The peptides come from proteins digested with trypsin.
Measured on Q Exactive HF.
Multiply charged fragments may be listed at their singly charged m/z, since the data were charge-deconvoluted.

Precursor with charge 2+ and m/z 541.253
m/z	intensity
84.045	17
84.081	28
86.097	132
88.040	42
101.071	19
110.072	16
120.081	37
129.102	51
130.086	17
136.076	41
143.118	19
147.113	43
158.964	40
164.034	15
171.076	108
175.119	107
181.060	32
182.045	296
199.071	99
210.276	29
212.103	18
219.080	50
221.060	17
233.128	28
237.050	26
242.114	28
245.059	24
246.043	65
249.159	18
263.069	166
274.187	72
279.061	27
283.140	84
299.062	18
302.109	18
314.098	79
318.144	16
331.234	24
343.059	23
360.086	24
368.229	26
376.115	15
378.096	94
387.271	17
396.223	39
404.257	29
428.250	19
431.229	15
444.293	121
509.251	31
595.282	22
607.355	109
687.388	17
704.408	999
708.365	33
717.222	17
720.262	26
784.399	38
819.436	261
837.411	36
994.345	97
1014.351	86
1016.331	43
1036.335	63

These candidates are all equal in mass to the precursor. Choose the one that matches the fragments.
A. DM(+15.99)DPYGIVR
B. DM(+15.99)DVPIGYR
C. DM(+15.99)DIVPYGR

Which one? A, DM(+15.99)DPYGIVR.

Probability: 99%
Identified fragments: 175.119: y(1) +R, 274.187: y(2) +V, 387.271: y(3) +I, 444.293: y(4) +G, 607.355: y(5) +Y, 704.408: y(6) +P, 819.436: y(7) +D, 263.069: b(2) +DM(+15.99), 378.096: b(3) +D, 687.388: y(6)-NH3, 199.071: b(2)-CH4SO, 245.059: b(2)-H2O, 314.098: b(3)-CH4SO, 360.086: b(3)-H2O, 88.040: a(1), 509.251: prec-CH4SO++, 318.144: internal PYG, 431.229: internal PYGI, 86.097: immonium L/I, 136.076: immonium Y